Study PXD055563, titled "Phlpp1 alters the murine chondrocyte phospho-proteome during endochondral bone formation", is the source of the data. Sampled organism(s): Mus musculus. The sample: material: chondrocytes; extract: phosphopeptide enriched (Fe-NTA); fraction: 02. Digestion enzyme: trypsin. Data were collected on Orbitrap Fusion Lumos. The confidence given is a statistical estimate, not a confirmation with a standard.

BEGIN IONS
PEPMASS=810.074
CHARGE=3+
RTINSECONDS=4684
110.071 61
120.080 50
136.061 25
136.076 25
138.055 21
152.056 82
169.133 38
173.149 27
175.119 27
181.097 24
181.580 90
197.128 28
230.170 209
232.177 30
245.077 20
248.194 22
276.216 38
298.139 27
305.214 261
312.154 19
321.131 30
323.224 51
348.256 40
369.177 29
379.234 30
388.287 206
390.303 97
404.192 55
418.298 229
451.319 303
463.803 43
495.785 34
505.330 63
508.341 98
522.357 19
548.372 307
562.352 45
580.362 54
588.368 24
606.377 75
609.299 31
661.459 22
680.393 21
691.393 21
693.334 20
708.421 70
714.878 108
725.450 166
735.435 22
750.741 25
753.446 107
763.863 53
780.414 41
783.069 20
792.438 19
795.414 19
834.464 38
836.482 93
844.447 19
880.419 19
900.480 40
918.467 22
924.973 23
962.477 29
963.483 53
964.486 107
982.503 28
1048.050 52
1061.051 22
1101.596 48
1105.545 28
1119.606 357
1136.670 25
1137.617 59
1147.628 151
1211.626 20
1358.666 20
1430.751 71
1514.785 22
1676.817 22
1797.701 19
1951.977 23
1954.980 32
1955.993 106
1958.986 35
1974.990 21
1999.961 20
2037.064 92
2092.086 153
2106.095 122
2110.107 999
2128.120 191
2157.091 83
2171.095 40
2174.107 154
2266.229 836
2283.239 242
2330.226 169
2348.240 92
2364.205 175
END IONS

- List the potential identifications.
  (tmtpro)-LSTFM(ox)PVDERGS(ph)QEK(tmtpro)
Posterior probability: 0.99

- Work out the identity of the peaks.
  immonium F = 120.080, tag ion = 305.214, int(PVD) = 312.154, a1 = 390.303, b1 = 418.298, y1 = 451.319, y6-H3PO4^2 = 495.785, b2 = 505.330, y2-H2O = 562.352, y2 = 580.362, b3-H2O = 588.368, b3 = 606.377, y7^2 = 609.299, y3-NH3 = 691.393, y3 = 708.421, a4 = 725.450, b4-H2O = 735.435, b4 = 753.446, y5-H3PO4 = 834.464, b5-CH4SO = 836.482, b5 = 900.480, y7-H3PO4 = 1119.606, b8-CH4SO = 1147.628, b8 = 1211.626, y10-H3PO4 = 1430.751

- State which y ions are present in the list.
  y1, y2, y3 and y7.

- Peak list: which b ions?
  b1, b2, b3, b4, b5 and b8.

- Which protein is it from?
  Protocadherin 7 (Pcdh7, A0A0A6YY83), residues 1174 to 1188.

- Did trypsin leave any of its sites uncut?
  Count: 1. Location: after R10.